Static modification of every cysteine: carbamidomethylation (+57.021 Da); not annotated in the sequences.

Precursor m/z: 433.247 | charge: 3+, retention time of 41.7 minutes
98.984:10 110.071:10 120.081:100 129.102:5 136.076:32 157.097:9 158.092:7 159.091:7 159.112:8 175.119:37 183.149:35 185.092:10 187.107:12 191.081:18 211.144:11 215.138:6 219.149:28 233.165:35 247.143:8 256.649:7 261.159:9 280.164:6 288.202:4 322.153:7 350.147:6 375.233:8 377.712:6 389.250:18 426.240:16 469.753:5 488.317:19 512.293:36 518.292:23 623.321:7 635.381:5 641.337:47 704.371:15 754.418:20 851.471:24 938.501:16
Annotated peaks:
175.119,y1 +R
375.233,y3 +TV
512.293,y4 +H
256.649,y4^2
641.337,y5 +E
754.418,y6 +I
377.712,y6^2
851.471,y7 +P
426.240,y7^2
938.501,y8 +S
469.753,y8^2
261.159,b2 +IF
158.092,y1-NH3
623.321,y5-H2O
233.165,a2
157.097,int SP-CO
159.112,int VS-CO
183.149,int PI-CO
185.092,int SP
187.107,int VS
211.144,int PI
219.149,int FV-CO
247.143,int FV
110.071,imm. H
120.081,imm. F
First choice: IFVSPIEHTVR 99%
Molecular formula: C60H96N16O16 | Calculated mass: 1296.7190 Da | Explained intensity: 74% | Bonds covered: 8 of 10 | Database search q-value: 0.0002 | Protein match: Nitrogen regulatory protein P-II (SAMN04488557_3300, A0A1I7NSQ5) | Location: 91-101 | Neutral mass: 1296.719 Da | Residues the ladder does not order: I1-F2, T9-V10

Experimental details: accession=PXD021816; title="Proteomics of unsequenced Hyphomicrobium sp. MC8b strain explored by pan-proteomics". Source species: Hyphomicrobium sp. MC8b. Sample conditions: strain: MC8b; material: cells; medium: mineral minimal medium; time: exponential phase; genome: PRJEB40967. The proteins had been digested by trypsin. Source instrument: Q Exactive HF.